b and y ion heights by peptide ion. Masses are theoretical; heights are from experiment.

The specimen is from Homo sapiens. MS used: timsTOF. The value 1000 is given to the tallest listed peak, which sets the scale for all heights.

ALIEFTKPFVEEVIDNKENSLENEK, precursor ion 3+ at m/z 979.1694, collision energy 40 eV
402.237 530 = b7^2
427.255 658 = b4
574.324 487 = b5
602.794 513 = y10^2
632.325 709 = y5
638.353 402 = b11^2
675.371 1000 = b6
702.874 632 = b12^2
719.357 410 = y6
766.384 521 = y13^2
803.466 265 = b7
833.400 350 = y7
962.443 205 = y8
1067.021 598 = y18^2
1146.656 915 = b10
1181.592 308 = y20^2
1319.648 333 = y22^2
1330.676 77 = b23^2
1503.809 359 = b13

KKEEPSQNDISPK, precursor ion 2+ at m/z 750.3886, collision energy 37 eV
244.166 370 = y2
257.197 401 = b2
331.198 370 = y3
386.240 327 = b3
444.282 1000 = y4
515.282 864 = b4
559.309 370 = y5
612.335 191 = b5
673.352 148 = y6
699.367 376 = b6
827.426 290 = b7
888.442 370 = y8
985.495 809 = y9
1056.496 691 = b9
1114.537 74 = y10
1169.580 191 = b10
1243.580 364 = y11
1256.612 432 = b11

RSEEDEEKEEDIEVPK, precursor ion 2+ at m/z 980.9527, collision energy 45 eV
502.226 947 = b4
585.361 303 = y5
829.430 303 = y7
875.338 790 = b7
1086.568 947 = y9
1132.475 631 = b9
1344.653 1000 = y11

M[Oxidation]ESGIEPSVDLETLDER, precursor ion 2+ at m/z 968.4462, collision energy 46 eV
277.085 243 = b2
304.162 416 = y2
364.117 422 = b3
419.188 197 = y3
421.139 133 = b4
532.273 509 = y4
534.223 572 = b5
633.320 491 = y5
663.265 1000 = b6
762.363 370 = y6
875.447 353 = y7
990.474 439 = y8
1089.542 162 = y9
1174.530 173 = b11
1176.574 173 = y10
1273.627 422 = y11
1402.670 69 = y12

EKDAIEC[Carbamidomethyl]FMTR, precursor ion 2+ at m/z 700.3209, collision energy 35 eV
444.209 544 = b4
714.306 533 = y5
843.349 1000 = y6
956.433 367 = y7
1027.470 355 = y8
1142.497 222 = y9

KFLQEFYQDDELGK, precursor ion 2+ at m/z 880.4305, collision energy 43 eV
317.218 313 = y3
389.255 667 = b3
561.288 344 = y5
646.356 939 = b5
676.315 242 = y6
793.424 192 = b6
804.373 990 = y7
956.488 475 = b7
967.437 1000 = y8
1084.546 667 = b8
1114.505 576 = y9
1199.573 434 = b9
1371.606 384 = y11
1484.690 495 = y12

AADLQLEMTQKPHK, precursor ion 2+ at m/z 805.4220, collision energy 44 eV
258.108 988 = b3
284.172 549 = y2
371.193 695 = b4
381.224 951 = y3
499.251 451 = b5
509.319 780 = y4
612.335 415 = b6
637.378 439 = y5
738.426 780 = y6
741.378 768 = b7
869.466 780 = y7
872.418 500 = b8
998.509 219 = y8
1111.593 744 = y9
1239.651 1000 = y10

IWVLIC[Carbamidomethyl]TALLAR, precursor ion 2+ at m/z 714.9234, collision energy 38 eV
399.239 1000 = b3
644.409 530 = y6
804.440 494 = y7
917.524 325 = y8
1030.608 241 = y9
1129.676 879 = y10

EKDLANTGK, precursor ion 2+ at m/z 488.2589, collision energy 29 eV
305.182 555 = y3
373.172 381 = b3
419.225 709 = y4
486.256 245 = b4
490.262 426 = y5
603.346 323 = y6
718.373 1000 = y7
772.384 284 = b7

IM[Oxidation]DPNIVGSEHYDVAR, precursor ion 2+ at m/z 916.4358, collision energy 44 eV
345.224 596 = y3
376.154 828 = b3
460.251 677 = y4
473.206 1000 = b4
587.249 990 = b5
623.315 768 = y5
700.333 818 = b6
760.374 354 = y6
799.402 626 = b7
889.416 748 = y7
943.455 101 = b9
976.448 485 = y8
1033.470 748 = y9
1072.498 434 = b10
1132.538 444 = y10
1245.622 505 = y11
1456.718 505 = y13

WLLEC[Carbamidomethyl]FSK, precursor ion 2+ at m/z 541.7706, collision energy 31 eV
300.171 740 = b2
413.255 656 = b3
541.244 812 = y4
542.297 104 = b4
670.286 604 = y5
702.328 406 = b5
783.371 1000 = y6
896.455 250 = y7

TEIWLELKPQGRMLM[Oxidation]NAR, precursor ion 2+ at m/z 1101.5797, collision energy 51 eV
620.318 717 = y5
643.345 679 = b5
907.460 812 = y7
964.482 1000 = y8
1013.567 623 = b8
1092.540 632 = y9
1295.699 481 = b11

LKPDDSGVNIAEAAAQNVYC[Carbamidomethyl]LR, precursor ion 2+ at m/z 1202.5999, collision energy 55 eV
454.266 446 = b4
569.293 541 = b5
824.408 622 = y6
952.467 135 = y7
1094.541 1000 = y9
1294.621 338 = y11

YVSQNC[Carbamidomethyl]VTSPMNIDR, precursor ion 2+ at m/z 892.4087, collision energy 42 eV
263.139 927 = b2
290.146 492 = y2
403.230 430 = y3
517.273 430 = y4
592.273 302 = b5
648.313 397 = y5
745.366 1000 = y6
752.303 357 = b6
832.398 480 = y7
851.372 425 = b7
933.446 749 = y8
952.419 134 = b8
1032.514 542 = y9
1039.451 458 = b9
1192.545 480 = y10
1306.588 570 = y11
1381.588 201 = b12
1521.678 296 = y13